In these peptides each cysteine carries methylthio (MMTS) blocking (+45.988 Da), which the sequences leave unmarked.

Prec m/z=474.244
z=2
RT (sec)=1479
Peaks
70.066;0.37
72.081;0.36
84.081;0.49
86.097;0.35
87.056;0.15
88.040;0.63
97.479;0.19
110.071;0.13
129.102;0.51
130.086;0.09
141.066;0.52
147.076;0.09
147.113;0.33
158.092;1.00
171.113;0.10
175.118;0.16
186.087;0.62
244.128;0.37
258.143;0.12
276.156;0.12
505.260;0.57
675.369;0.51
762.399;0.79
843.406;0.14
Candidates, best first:
1. NASGITQEK	0.99
Modified residues: none
Calculated mass: 946.4720 Da
Explained intensity: 70%
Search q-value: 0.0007
Protein's organism: Saccharomyces cerevisiae
Residues whose order the peaks leave open: N1-A2, G4-I5, T6-Q7
Identified fragments: 147.113 -> y1; 276.156 -> y2; 505.260 -> y4; 675.369 -> y6; 762.399 -> y7; 186.087 -> b2; 129.102 -> y1-H2O; 130.086 -> y1-NH3; 258.143 -> y2-H2O; 244.128 -> y4-H2O²⁺; 87.056 -> a1; 158.092 -> a2; 171.113 -> internal GI; 84.081 -> K-NH3 immonium; 86.097 -> L/I immonium

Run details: In terms of species, the sample is from Saccharomyces cerevisiae. Sample details: material: whole cell lysate, affinity pulldown eluate; medium: YPD; time: mid-exponential phase. Proteolysis: trypsin. Instrument used: Q Exactive.